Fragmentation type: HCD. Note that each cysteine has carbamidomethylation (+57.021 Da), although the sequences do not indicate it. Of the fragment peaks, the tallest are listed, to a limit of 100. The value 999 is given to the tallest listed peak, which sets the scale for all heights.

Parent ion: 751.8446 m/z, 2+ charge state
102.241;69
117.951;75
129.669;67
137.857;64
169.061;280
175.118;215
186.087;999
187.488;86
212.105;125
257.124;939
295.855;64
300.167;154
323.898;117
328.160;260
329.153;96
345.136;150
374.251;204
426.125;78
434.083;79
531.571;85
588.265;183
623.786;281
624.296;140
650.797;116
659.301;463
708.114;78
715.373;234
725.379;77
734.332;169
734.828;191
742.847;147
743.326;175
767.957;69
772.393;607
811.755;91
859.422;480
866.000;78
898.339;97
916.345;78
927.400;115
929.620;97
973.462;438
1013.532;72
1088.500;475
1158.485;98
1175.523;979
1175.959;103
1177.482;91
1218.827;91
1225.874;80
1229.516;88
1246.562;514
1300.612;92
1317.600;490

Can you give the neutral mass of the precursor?
1501.675 Da; that is (m/z − 1.00728) times 2.

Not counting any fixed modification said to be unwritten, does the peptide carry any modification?
Nope.

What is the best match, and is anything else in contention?
GQAASDNSGPEDAKR [99%]

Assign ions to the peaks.
175.118,y1
374.251,y3
715.373,y6
772.393,y7
859.422,y8
973.462,y9
1088.500,y10
1175.523,y11
588.265,y11^2
1246.562,y12
623.786,y12^2
1317.600,y13
659.301,y13^2
186.087,b2
257.124,b3
328.160,b4
650.797,y13-NH3^2
169.061,b2-NH3
300.167,a4
743.326,p-NH3^2

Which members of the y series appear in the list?
y1, y3, y6, y7, y8, y9, y10, y11, y12 and y13.

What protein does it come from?
BOS complex subunit NOMO1 (NOMO1, Q15155), residues 1198 to 1212 (other genes whose proteins hold it: 2).

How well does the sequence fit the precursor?
Computed m/z 751.8451, giving -0.7 ppm error.

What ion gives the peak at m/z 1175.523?
For m/z 1175.523, the assignment is y11: the last 11 residues (SDNSGPEDAKR), charge 1+.